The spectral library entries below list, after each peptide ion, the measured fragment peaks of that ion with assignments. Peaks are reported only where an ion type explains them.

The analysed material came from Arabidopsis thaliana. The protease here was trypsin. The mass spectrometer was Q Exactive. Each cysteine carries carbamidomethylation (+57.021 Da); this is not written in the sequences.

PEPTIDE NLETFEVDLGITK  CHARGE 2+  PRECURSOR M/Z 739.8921
357.179 / 257 <b3>
418.264 / 251 <y4>
531.353 / 289 <y5>
646.384 / 248 <y6>
745.449 / 285 <y7>
874.497 / 387 <y8>
1021.555 / 528 <y9>
1122.608 / 1000 <y10>
1251.648 / 925 <y11>
Estimated probability: 0.99

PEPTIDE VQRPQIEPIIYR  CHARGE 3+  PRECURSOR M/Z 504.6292
305.181 / 190 <b5(2+)>
451.272 / 213 <y3>
564.352 / 159 <y4>
581.356 / 64 <a5>
609.352 / 409 <b5>
642.875 / 224 <y10(2+)>
661.408 / 1000 <y5>
694.439 / 171 <a6>
698.395 / 82 <y11-NH3(2+)>
706.905 / 410 <y11(2+)>
722.430 / 201 <b6>
772.433 / 61 <y6-H2O>
790.450 / 129 <y6>
823.476 / 90 <a7>
851.474 / 196 <b7>
Estimated probability: 0.99